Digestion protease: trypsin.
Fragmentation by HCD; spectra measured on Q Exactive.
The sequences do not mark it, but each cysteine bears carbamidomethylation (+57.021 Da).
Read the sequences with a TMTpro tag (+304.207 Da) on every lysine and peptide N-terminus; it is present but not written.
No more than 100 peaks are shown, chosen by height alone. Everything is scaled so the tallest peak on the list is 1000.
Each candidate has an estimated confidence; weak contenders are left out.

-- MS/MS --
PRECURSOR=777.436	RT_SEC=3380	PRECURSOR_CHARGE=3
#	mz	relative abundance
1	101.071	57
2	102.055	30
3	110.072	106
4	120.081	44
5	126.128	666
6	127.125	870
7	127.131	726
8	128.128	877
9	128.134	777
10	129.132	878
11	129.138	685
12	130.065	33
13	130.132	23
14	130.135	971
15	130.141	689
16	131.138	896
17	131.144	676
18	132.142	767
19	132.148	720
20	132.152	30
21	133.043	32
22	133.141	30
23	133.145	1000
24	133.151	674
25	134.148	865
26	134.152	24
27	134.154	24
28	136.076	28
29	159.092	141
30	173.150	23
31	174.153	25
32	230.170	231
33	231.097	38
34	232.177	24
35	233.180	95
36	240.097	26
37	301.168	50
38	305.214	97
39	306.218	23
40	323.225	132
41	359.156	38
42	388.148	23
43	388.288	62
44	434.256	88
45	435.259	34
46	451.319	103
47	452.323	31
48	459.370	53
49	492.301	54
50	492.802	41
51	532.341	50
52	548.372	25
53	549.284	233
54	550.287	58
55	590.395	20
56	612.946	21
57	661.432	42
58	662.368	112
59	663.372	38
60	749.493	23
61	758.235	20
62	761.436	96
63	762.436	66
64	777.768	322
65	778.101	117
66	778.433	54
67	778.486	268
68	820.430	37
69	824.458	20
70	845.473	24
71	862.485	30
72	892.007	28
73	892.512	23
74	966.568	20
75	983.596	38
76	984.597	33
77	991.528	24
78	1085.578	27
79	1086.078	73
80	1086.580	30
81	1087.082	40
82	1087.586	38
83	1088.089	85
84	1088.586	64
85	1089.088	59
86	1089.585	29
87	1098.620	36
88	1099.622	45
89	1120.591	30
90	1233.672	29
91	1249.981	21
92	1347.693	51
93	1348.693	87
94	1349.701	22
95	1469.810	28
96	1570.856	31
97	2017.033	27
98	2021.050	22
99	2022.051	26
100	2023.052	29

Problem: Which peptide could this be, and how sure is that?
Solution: EDIVTEQIDFSAARK
Confidence: 0.99
Other contenders: none in contention

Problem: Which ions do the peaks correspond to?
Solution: 101.071 -> immonium Q; 102.055 -> immonium E; 120.081 -> immonium F; 126.128 -> reporter ion; 127.125 -> reporter ion; 127.131 -> reporter ion; 128.128 -> reporter ion; 128.134 -> reporter ion; 129.132 -> reporter ion; 129.138 -> reporter ion; 130.132 -> reporter ion; 130.135 -> reporter ion; 130.141 -> reporter ion; 131.138 -> reporter ion; 131.144 -> reporter ion; 132.142 -> reporter ion; 132.148 -> reporter ion; 132.152 -> reporter ion; 133.141 -> reporter ion; 133.145 -> reporter ion; 133.151 -> reporter ion; 134.148 -> reporter ion; 134.152 -> reporter ion; 134.154 -> reporter ion; 305.214 -> cleaved tag; 306.218 -> cleaved tag isotope; 359.156 -> internal TEQ; 434.256 -> b(1); 435.259 -> b(1) isotope; 451.319 -> y(1); 452.323 -> y(1) isotope; 492.301 -> y(6)++; 492.802 -> y(6)++ isotope; 549.284 -> b(2); 550.287 -> b(2) isotope; 590.395 -> y(2)-NH3; 661.432 -> y(3)-NH3; 662.368 -> b(3); 663.372 -> b(3) isotope; 749.493 -> y(4); 761.436 -> b(4); 762.436 -> b(4) isotope; 862.485 -> b(5); 966.568 -> y(6)-NH3; 983.596 -> y(6); 984.597 -> y(6) isotope; 991.528 -> b(6); 1098.620 -> y(7); 1099.622 -> y(7) isotope; 1347.693 -> b(9)